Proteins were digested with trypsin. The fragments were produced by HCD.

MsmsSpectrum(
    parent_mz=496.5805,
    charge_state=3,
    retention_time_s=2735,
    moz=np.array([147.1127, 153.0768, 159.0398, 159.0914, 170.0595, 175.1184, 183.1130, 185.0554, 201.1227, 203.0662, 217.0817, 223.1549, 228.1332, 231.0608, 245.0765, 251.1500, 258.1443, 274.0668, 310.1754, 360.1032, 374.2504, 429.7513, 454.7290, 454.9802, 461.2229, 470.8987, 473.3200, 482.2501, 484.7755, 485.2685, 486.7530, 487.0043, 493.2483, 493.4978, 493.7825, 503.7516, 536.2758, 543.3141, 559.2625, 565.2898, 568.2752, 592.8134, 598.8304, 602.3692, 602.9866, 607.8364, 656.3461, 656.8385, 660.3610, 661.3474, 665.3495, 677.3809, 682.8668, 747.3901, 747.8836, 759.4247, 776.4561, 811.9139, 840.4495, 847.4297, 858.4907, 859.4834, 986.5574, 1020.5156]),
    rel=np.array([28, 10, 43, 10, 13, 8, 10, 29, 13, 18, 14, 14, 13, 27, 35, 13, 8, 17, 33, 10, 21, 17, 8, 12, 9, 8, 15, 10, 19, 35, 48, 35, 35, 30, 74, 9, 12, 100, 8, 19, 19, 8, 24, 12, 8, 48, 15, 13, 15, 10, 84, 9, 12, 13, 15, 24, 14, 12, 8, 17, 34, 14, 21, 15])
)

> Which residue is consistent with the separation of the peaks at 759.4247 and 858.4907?
They sit 99.0660 apart, and that matches valine (V) (residue mass 99.0684).

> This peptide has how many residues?
12 residues in total.

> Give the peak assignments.
y_1 +K 147.1127; y_2 +Y 310.1754; y_5 +RGH 660.3610; y_6 +V 759.4247; y_7 +V 858.4907; y_7^2 429.7513; y_8 +Q 986.5574; y_8^2 493.7825; y_9^2 +V 543.3141; y_10^2 +E 607.8364; y_11^2 +D 665.3495; b_1 +(carb)-D 159.0398; b_2 +D 274.0668; y_8-17^2 485.2685; y_10-18^2 598.8304; y_11-18^2 656.3461; y_11-17^2 656.8385; internal DE-28 217.0817; internal VQ 228.1332; internal DE 245.0765

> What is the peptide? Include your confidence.
* (carb)-DDEVQVVRGHYK, probability 0.99

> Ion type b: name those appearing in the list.
b1 and b2.

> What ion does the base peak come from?
The m/z 543.3141 peak is y_9^2, meaning the last 9 residues (VQVVRGHYK), charge 2+.